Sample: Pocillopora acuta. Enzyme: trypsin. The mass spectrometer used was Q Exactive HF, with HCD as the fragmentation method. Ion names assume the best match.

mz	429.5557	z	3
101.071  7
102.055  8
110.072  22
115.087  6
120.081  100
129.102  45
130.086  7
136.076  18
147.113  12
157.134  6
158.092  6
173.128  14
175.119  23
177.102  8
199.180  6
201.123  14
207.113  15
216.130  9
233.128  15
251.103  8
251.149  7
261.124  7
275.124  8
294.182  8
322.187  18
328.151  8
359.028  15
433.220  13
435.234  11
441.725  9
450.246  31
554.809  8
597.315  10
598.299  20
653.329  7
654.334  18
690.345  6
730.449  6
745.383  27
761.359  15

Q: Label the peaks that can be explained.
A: 175.12 (y1); 322.19 (y2); 450.25 (y3); 597.32 (y4); 654.33 (y5); 690.35 (b6); 158.09 (y1-NH3); 433.22 (y3-NH3); 101.07 (Q immonium); 102.06 (E immonium); 120.08 (F immonium)

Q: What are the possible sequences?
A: IKEDFGFQFR - 0.98

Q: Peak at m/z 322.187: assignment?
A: Identity of m/z 322.187: y2 - the last 2 residues (FR), charge 1+.

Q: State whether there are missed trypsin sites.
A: Cleavage did not occur after K2; the total is 1.

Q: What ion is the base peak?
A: The peak at m/z 120.081 is assigned to F immonium, which represents the immonium ion of phenylalanine.